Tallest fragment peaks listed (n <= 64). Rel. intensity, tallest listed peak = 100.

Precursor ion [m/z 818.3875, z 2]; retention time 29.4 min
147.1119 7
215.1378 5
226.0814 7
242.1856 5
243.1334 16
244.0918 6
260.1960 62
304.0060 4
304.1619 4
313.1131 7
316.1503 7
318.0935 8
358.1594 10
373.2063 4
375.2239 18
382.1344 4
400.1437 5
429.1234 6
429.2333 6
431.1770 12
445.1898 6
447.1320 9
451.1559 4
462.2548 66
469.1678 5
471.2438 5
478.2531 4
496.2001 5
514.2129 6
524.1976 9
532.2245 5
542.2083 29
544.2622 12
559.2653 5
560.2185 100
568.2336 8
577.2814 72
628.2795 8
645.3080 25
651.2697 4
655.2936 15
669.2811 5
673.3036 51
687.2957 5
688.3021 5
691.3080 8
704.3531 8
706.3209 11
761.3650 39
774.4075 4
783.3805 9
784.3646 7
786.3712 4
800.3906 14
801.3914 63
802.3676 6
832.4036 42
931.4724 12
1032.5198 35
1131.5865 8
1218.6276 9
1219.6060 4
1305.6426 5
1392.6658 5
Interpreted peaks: 147.1119 = y1; 478.2531 = y4; 704.3531 = y6; 761.3650 = y7; 832.4036 = y8; 931.4724 = y9; 1032.5198 = y10; 1131.5865 = y11; 1218.6276 = y12; 1305.6426 = y13; 1392.6658 = y14; 244.0918 = b2; 226.0814 = b2-H2O; 313.1131 = b3-H2O; 400.1437 = b4-H2O; 687.2957 = b7-H2O; 786.3712 = b8-H2O
Potential peptides:
* ENSSSVTVAGPETETK, probability 0.99
Monoisotopic mass: 1634.7635 Da
Precursor error: -1.9 ppm
Intensity explained: 21%
Backbone bonds with an ion: 11 of 15
Protein's organism: Bos taurus
Precursor neutral mass: 1634.760 Da

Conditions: Species sampled: Bos taurus. For digestion, trypsin was used. Acquisition details: instrument Q Exactive, fragmentation HCD.